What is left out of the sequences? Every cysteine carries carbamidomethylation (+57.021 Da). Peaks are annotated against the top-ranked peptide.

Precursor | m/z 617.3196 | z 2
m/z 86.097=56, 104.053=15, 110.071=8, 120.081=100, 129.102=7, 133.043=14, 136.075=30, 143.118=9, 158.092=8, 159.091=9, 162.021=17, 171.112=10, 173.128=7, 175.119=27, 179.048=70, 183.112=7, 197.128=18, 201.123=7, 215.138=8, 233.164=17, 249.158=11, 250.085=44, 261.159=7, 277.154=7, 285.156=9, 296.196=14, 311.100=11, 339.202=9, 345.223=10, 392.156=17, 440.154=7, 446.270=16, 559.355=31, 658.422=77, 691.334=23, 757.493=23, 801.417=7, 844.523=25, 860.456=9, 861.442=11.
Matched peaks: {"179.048": "y_1 +C", "250.085": "y_2 +A", "215.138": "b_2 +IT", "197.128": "b_2-H2O", "296.196": "b_3-H2O", "285.156": "int(GVGA)", "86.097": "immonium L/I", "104.053": "immonium M", "133.043": "immonium C(cam)"}
Top hit: ITVVGVGAVGMAC
ID confidence: 0.80
Next best: none in contention

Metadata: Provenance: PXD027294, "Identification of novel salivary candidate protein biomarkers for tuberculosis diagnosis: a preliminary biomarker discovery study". Biological source: Homo sapiens. Conditions of this sample: material: saliva. The digest was prepared with trypsin. Instrument = Q Exactive; fragmentation = HCD.